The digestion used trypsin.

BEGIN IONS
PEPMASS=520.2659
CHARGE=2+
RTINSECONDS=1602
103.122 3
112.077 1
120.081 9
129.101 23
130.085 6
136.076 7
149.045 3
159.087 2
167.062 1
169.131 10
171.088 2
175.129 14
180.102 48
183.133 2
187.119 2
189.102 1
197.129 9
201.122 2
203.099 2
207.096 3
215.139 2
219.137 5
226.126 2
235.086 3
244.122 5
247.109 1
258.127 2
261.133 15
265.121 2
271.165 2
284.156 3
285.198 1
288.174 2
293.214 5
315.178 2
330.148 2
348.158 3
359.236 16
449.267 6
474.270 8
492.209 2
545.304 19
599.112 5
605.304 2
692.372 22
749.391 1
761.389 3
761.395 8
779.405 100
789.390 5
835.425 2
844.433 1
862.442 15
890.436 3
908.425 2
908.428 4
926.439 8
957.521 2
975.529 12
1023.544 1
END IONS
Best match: LM(ox)SFADAIR (99%)
Modified residues: oxidation on M2; Mass error: +0.4 ppm; Matched intensity: 49%; Bond coverage: 6 of 8; Precursor neutral mass: 1038.517 Da; Stretches of unproven order: A7-R9
Interpreted peaks: [(359.236, "y3"), (474.270, "y4"), (545.304, "y5"), (692.372, "y6"), (779.405, "y7"), (926.439, "y8"), (348.158, "b3"), (761.395, "y7-H2O"), (862.442, "y8-CH4SO"), (908.428, "y8-H2O"), (197.129, "b2-CH4SO"), (330.148, "b3-H2O"), (120.081, "imm. F")]